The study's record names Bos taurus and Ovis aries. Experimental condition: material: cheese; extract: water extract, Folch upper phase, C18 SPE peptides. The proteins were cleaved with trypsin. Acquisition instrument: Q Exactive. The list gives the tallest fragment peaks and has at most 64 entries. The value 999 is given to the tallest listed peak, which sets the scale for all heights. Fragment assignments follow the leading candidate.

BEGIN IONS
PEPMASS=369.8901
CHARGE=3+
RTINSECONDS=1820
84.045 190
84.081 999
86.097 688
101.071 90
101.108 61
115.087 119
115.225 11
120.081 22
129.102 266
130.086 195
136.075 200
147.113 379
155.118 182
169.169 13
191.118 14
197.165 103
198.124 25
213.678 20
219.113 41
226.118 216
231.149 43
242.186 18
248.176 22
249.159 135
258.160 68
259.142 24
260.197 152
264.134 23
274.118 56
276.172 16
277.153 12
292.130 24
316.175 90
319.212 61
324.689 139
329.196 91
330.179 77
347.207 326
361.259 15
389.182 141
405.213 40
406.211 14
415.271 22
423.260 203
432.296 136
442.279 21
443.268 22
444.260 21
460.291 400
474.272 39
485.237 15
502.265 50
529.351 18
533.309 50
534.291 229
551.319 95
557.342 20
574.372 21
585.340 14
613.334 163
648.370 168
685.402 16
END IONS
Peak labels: {"147.113": "y_1+ +K", "260.197": "y_2+ +L", "423.260": "y_3+ +Y", "551.319": "y_4+ +Q", "648.370": "y_5+ +P", "324.689": "y_5++", "276.172": "b_2+ +KF", "347.207": "b_3+ +A", "460.291": "b_4+ +L", "557.342": "b_5+ +P", "685.402": "b_6+ +Q", "129.102": "y_1-H2O+", "130.086": "y_1-NH3+", "242.186": "y_2-H2O+", "533.309": "y_4-H2O+", "534.291": "y_4-NH3+", "316.175": "y_5-NH3++", "258.160": "b_2-H2O+", "259.142": "b_2-NH3+", "329.196": "b_3-H2O+", "330.179": "b_3-NH3+", "442.279": "b_4-H2O+", "443.268": "b_4-NH3+", "101.108": "a_1+", "248.176": "a_2+", "319.212": "a_3+", "432.296": "a_4+", "529.351": "a_5+", "191.118": "int FA-CO", "198.124": "int PQ-CO", "219.113": "int FA", "226.118": "int PQ", "249.159": "int YL-CO", "264.134": "int QY-CO", "277.153": "int YL", "292.130": "int QY", "389.182": "int PQY", "405.213": "int QYL", "502.265": "int LPQY", "84.045": "Q-NH3 immonium", "84.081": "K-NH3 immonium", "86.097": "L/I immonium", "101.071": "Q immonium", "120.081": "F immonium", "136.075": "Y immonium"}
Candidate peptides:
- KFALPQYLK, 99%
Explained intensity: 88%
Bond coverage: 7 of 8
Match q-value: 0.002
Species: Bos taurus
Neutral mass: 1106.648 Da
Termini: one end was not made by the enzyme